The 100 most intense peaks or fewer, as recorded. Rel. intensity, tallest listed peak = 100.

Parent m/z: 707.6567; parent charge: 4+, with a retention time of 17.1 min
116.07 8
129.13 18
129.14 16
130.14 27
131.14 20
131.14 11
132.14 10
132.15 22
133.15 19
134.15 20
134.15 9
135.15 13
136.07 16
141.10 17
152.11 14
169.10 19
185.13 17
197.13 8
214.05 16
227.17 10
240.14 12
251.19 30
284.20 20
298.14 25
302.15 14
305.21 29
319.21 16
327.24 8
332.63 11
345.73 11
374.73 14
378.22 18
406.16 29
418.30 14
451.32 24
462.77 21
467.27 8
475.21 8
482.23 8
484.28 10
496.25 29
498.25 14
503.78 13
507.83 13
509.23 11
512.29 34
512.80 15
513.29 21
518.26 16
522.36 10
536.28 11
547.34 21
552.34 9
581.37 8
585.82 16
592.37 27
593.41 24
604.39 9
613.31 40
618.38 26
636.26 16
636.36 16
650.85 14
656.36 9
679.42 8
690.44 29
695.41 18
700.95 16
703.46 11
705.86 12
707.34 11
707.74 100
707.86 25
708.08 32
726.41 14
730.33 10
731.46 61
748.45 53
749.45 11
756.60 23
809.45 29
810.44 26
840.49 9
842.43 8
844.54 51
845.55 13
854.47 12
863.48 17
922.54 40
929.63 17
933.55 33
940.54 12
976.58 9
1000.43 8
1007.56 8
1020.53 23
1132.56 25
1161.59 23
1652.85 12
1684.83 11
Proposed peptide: [TMTpro]-LYNNITFEELGALLEIPAAK[TMTpro] (probable)
Modifications: a TMTpro tag on the N-terminus and a TMTpro tag on K20
Elemental formula: C119[13C]14H213N25[15N]4O37
Calculated mass: 2826.6028 Da
Mass error: -1.8 ppm
Bond coverage: 9 of 19
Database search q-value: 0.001
Protein: COP9 signalosome complex subunit 4 (COPS4, Q9BT78)
Neutral mass: 2826.598 Da
Order not fixed by the main ion series: T6-I16
Fragment matches: 129.13 tag reporter | 129.14 tag reporter | 130.14 tag reporter | 131.14 tag reporter | 131.14 tag reporter | 132.14 tag reporter | 132.15 tag reporter | 133.15 tag reporter | 134.15 tag reporter | 134.15 tag reporter | 135.15 tag reporter | 136.07 immonium Y | 345.73 y4^2 | 418.30 b1 | 451.32 y1 | 522.36 y2 | 581.37 b2 | 593.41 y3 | 690.44 y4 | 695.41 b3 | 809.45 b4 | 922.54 b5 | 1652.85 b12-NH3

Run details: The biological material was derived from Homo sapiens. Conditions of this sample: run type: fraction series; material: spinal cord tissue; extract: high-pH reversed-phase peptide fraction; fraction: 28. For digestion, trypsin was used. Acquisition: HCD on Orbitrap Astral.